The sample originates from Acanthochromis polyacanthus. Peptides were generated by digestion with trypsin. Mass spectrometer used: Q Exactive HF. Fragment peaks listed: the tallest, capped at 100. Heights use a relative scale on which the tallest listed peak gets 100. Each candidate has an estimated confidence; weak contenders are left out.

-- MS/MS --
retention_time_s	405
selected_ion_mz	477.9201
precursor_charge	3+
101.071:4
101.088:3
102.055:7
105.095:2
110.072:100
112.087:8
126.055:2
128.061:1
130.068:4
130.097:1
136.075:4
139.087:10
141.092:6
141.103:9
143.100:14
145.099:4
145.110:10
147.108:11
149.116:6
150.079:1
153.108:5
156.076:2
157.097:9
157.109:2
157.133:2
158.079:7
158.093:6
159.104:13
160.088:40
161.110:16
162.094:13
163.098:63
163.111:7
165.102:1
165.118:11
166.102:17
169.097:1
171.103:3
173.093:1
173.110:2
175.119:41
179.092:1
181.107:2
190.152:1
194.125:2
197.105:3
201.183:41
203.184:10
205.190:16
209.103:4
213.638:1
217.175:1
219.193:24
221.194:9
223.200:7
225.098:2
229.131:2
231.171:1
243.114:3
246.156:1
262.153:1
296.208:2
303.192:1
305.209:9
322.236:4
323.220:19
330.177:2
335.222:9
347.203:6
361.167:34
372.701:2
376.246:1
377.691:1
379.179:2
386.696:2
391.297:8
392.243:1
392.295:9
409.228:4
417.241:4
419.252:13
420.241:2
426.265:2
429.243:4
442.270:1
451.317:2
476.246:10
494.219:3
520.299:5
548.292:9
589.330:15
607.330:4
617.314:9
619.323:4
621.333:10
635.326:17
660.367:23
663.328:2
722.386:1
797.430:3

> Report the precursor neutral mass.
1430.738 Da; that is (m/z − 1.00728) times 3.

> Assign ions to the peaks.
y1 +R = 175.119, y2 +A = 246.156, y3 +T = 347.203, y4 +E = 476.246, y5 +I = 589.330, y6 +A = 660.367, y7 +H = 797.430, b1 +(+304.21)-N = 419.252, b2 +E = 548.292, b3 +S = 635.326, b4²⁺ +H = 386.696, y1-H2O = 157.109, y1-NH3 = 158.093, y2-NH3 = 229.131, y3-NH3 = 330.177, y3-H2O²⁺ = 165.102, b3-H2O = 617.314, b4-H2O²⁺ = 377.691, a2 = 520.299, a3 = 607.330, imm. E = 102.055, imm. H = 110.072, imm. R-NH3 = 112.087

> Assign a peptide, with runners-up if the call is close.
(+304.21)-NESHAIETAR
Confidence: 99%

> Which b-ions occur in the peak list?
b1, b2, b3 and b4.

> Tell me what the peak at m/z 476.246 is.
It is y4 at m/z 476.246: the last 4 residues (ETAR), charge 1+.

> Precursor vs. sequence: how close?
The calculated m/z is 477.9213, so the error is -2.5 ppm.